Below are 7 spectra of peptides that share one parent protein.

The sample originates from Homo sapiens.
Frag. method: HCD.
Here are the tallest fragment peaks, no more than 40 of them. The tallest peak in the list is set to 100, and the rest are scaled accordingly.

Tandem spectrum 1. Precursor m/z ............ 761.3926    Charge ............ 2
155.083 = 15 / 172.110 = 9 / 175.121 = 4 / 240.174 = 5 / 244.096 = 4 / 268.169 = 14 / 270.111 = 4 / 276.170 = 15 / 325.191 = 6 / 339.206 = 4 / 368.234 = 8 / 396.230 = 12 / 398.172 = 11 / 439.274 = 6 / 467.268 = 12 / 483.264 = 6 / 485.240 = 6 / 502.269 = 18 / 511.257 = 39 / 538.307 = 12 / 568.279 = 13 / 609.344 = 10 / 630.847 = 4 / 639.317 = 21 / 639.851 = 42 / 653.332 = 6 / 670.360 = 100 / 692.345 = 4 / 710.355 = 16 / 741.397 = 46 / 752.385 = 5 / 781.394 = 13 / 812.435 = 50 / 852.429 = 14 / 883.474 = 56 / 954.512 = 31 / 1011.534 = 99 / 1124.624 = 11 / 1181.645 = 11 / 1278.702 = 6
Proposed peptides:
  AGDPGLGAAAAPAPETR: near certain
Marked peaks: 670.360: y6; 1011.534: y11; 883.474: y9; 812.435: y8; 741.397: y7; 639.851: y14^2+; 511.257: b6; 954.512: y10; 639.317: b8; 502.269: y4; 710.355: b9; 276.170: y2; 155.083: internal-PG; 268.169: internal-PGL; 852.429: b11; 781.394: b10; 568.279: b7; 396.230: internal-PGLGA; 467.268: internal-PGLGAA; 398.172: b5; 1124.624: y12; 1181.645: y13; 1278.702: y14; 485.240: y4-NH3; 325.191: internal-PGLG; 653.332: y6-NH3; 483.264: a6; 752.385: precursor-H2O^2+; 244.096: b3; 175.121: y1; 270.111: internal-GDP; 630.847: y14-H2O^2+; 692.345: b9-H2O

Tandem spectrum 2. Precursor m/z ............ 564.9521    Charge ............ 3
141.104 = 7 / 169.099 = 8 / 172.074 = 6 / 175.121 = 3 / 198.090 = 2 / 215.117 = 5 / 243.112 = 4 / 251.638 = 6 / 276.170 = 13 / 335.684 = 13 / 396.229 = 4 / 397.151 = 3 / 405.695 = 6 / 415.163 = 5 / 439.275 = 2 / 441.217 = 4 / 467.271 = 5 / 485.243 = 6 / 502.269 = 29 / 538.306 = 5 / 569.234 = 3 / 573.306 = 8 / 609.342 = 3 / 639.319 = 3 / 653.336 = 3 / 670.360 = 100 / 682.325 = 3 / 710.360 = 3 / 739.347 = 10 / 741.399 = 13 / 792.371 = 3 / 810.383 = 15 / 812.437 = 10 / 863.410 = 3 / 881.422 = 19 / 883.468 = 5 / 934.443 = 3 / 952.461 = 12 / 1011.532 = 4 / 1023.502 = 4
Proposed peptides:
  GGGAGDPGLGAAAAPAPETR: near certain
Marked peaks: 670.360: y6; 502.269: y4; 881.422: b12; 810.383: b11; 741.399: y7; 276.170: y2; 335.684: y6^2+; 952.461: b13; 812.437: y8; 739.347: b10; 169.099: internal-AP; 573.306: y5; 141.104: internal-AP-CO; 251.638: y4^2+; 485.243: y4-NH3; 172.074: b3; 215.117: a4; 467.271: internal-PGLGAA; 415.163: b6; 883.468: y9; 243.112: b4; 1023.502: b14; 1011.532: y11; 396.229: internal-PGLGA; 175.121: y1; 682.325: b9; 653.336: y6-NH3; 863.410: b12-H2O; 792.371: b11-H2O; 397.151: b6-H2O; 934.443: b13-H2O; 569.234: b8

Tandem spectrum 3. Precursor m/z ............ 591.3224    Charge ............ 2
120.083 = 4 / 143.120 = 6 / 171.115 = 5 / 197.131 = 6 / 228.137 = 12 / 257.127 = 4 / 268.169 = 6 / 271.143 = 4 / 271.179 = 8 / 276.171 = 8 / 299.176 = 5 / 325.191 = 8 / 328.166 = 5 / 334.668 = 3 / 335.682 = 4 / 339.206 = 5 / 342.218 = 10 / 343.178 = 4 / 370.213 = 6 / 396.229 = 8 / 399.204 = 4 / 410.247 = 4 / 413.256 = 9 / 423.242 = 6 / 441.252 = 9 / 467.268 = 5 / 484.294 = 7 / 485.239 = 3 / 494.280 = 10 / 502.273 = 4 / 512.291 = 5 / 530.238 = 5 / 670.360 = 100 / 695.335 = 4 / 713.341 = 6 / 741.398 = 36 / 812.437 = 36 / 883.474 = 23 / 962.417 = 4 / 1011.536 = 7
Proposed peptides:
  GLGAAAAPAPETR: near certain
Marked peaks: 670.360: y6; 812.437: y8; 741.398: y7; 883.474: y9; 228.137: b3; 342.218: a5; 494.280: b7-H2O; 441.252: b6; 413.256: a6; 276.171: y2; 271.179: a4; 1011.536: y11; 484.294: a7; 143.120: a2; 423.242: b6-H2O; 370.213: b5; 299.176: b4; 171.115: b2; 512.291: b7; 502.273: y4; 271.143: internal-GAAA; 335.682: y6^2+; 485.239: y4-NH3

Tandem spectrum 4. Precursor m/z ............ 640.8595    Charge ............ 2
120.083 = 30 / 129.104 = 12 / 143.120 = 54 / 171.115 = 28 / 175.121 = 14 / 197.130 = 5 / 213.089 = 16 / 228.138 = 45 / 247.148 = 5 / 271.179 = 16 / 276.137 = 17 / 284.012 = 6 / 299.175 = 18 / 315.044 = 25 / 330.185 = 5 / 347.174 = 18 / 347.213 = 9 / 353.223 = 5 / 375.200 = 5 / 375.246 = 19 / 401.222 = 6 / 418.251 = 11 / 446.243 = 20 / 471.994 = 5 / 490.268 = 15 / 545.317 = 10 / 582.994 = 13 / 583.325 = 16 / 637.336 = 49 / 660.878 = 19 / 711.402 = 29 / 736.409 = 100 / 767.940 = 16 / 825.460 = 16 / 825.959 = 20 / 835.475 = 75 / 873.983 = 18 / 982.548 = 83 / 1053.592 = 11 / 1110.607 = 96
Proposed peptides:
  AVGAFVVFDISR: near certain
Marked peaks: 736.409: y6; 1110.607: y10; 982.548: y8; 835.475: y7; 143.120: a2; 637.336: y5; 228.138: b3; 120.083: F immonium; 171.115: b2; 446.243: b5; 375.246: y3; 299.175: b4; 276.137: internal-GAF; 271.179: a4; 490.268: y4; 175.121: y1; 1053.592: y9; 418.251: a5; 545.317: b6; 247.148: internal-FV

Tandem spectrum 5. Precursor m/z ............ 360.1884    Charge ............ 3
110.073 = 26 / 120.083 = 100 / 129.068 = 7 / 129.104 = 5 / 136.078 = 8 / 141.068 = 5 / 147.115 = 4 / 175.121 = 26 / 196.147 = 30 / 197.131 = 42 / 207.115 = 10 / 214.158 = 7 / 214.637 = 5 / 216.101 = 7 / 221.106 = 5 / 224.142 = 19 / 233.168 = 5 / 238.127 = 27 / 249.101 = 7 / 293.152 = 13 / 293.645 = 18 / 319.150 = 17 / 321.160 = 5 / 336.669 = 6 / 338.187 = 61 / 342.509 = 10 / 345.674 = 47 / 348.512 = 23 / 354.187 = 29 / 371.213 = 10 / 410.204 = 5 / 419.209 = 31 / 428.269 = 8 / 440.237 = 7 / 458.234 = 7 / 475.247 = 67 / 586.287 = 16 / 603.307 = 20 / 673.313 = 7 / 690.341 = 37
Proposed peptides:
  QLFSQHYR: near certain
Marked peaks: 120.083: F immonium; 475.247: y3; 338.187: y2; 345.674: y5^2+; 690.341: y5; 419.209: y6^2+; 354.187: precursor-H2O^3+; 238.127: y3^2+; 110.073: H immonium; 175.121: y1; 603.307: y4; 224.142: b2-H2O; 293.645: y4-NH3^2+; 586.287: y4-NH3; 371.213: b3-H2O; 136.078: Y immonium; 216.101: internal-SQ; 673.313: y5-NH3; 214.158: a2; 336.669: y5-H2O^2+; 321.160: y2-NH3; 410.204: y6-H2O^2+

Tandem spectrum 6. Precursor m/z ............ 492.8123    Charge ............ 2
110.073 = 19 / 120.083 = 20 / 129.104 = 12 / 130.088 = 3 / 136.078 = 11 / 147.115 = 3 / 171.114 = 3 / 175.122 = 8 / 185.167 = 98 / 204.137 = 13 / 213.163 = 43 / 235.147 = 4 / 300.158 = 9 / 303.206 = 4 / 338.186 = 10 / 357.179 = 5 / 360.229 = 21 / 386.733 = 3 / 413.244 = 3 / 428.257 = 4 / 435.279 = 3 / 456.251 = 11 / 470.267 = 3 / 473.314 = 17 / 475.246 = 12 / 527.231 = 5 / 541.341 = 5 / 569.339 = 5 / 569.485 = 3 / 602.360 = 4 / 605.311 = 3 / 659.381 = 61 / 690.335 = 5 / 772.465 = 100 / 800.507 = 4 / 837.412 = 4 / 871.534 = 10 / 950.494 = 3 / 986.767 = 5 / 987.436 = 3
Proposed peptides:
  LVIGELGVGK: near certain
Marked peaks: 772.465: y8; 185.167: a2; 659.381: y7; 213.163: b2; 360.229: y4; 473.314: y5; 204.137: y2; 129.104: y1-H2O; 871.534: y9; 300.158: internal-IGE; 357.179: internal-GELG; 602.360: y6; 303.206: y3; 147.115: y1; 171.114: internal-IG; 130.088: y1-NH3; 386.733: y8^2+; 413.244: internal-IGEL

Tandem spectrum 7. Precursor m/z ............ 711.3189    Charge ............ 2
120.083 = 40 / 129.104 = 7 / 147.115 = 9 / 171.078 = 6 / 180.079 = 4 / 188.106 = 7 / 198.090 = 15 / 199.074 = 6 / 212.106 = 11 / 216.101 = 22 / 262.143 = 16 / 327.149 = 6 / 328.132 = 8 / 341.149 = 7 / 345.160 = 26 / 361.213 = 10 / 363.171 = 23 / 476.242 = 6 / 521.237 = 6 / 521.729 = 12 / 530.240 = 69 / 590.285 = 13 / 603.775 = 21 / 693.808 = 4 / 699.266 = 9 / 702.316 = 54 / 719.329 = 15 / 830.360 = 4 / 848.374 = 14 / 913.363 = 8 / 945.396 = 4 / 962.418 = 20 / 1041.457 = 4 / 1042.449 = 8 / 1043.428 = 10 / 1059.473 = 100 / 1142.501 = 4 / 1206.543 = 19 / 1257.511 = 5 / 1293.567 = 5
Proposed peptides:
  QSFPNEENDVDK: near certain
Marked peaks: 1059.473: y9; 530.240: y9^2+; 702.316: precursor-H2O^2+; 120.083: F immonium; 345.160: b3-H2O; 363.171: b3; 216.101: b2; 603.775: y10^2+; 962.418: y8; 1206.543: y10; 262.143: y2; 198.090: b2-H2O; 719.329: y6; 848.374: y7; 590.285: y5; 521.729: y9-NH3^2+; 212.106: internal-PN; 361.213: y3; 1043.428: b9-H2O; 147.115: y1; 699.266: internal-PNEEND; 1042.449: y9-NH3; 341.149: internal-PNE; 129.104: y1-H2O; 188.106: a2; 521.237: y9-H2O^2+; 199.074: b2-NH3; 476.242: y4; 1257.511: b11-H2O; 1293.567: y11; 830.360: y7-H2O; 945.396: y8-NH3; 1041.457: y9-H2O

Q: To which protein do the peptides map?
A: Ras-related protein Rab-32 (RAB32, Q13637).

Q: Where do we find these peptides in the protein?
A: GGGAGDPGLGAAAAPAPETR (3-22), AGDPGLGAAAAPAPETR (6-22), GLGAAAAPAPETR (10-22), LVIGELGVGK (29-38), QLFSQHYR (48-55), AVGAFVVFDISR (99-110), QSFPNEENDVDK (197-208).

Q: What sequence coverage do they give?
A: The sequence coverage is 62 of 225 residues, equal to 28%.